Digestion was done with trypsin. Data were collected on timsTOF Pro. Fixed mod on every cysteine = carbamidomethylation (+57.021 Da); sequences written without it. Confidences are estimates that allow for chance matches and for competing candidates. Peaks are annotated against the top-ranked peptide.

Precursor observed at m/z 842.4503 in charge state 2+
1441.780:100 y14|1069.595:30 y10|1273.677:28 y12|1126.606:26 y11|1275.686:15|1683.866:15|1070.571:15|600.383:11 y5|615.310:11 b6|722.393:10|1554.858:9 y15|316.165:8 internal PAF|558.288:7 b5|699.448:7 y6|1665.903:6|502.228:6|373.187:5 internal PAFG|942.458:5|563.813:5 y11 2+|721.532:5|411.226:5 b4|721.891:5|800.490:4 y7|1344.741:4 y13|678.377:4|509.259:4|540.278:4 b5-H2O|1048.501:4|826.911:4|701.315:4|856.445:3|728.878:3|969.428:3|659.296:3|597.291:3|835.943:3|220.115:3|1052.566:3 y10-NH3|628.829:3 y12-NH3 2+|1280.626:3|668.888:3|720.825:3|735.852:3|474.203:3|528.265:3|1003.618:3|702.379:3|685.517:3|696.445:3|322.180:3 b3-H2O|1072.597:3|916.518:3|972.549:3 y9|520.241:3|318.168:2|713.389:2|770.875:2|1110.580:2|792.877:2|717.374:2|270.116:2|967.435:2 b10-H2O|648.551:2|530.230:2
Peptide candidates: {"EIPAFGPGDTVVVQVR": "high"}
Elemental formula: C76H122N20O23
Theoretical neutral mass: 1682.8992 Da
Share of listed intensity explained: 61%
Bonds covered: 10 of 15
Precursor neutral mass: 1682.886 Da